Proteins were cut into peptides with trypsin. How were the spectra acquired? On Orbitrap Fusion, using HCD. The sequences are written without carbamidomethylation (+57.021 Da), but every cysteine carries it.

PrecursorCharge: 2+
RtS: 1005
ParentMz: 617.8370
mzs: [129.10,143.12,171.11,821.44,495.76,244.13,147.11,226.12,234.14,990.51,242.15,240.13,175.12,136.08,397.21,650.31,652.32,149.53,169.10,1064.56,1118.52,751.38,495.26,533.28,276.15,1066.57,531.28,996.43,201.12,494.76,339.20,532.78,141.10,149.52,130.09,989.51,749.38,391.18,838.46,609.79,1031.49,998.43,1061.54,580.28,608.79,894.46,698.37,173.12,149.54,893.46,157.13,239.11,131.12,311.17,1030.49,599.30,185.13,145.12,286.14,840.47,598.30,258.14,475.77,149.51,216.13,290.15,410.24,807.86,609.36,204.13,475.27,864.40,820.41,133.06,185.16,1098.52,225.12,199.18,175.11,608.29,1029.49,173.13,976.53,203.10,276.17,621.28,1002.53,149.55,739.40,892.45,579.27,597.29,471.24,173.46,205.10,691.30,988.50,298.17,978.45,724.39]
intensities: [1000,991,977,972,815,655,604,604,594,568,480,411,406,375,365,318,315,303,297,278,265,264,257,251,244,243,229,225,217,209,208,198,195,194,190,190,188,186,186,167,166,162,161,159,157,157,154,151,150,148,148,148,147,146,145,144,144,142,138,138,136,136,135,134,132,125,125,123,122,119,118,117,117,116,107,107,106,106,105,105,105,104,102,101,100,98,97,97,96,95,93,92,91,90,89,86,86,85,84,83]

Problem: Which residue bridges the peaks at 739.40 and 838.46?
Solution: Observed difference: 99.06. Matching residue: valine (V). Residue mass: 99.07.

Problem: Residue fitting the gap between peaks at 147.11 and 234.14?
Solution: The two peaks differ by 87.03; this matches serine (S), residue mass 87.03.

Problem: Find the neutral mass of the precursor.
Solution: Using (m/z − 1.00728) × 2, the mass is 1233.659 Da.

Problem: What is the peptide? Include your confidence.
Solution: AVDKPDIVYSK
Estimated confidence: 99%

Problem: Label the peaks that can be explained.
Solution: 129.10: y1-H2O+ | 130.09: y1-NH3+ | 136.08: imm Y | 143.12: a2+ | 147.11: y1+ | 171.11: b2+ | 216.13: y2-H2O+ | 234.14: y2+ | 258.14: a3+ | 286.14: b3+ | 397.21: y3+ | 475.27: y8++ | 475.77: y8++ M+1 | 532.78: y9++ | 533.28: y9++ M+1 | 609.36: y5+ | 739.40: b7+ | 821.44: y7+ | 838.46: b8+ | 1064.56: y9+

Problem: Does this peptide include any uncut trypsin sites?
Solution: It has none.

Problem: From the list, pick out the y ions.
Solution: y1, y2, y3, y5, y7, y8 and y9.

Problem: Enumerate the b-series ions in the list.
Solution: b2, b3, b7 and b8.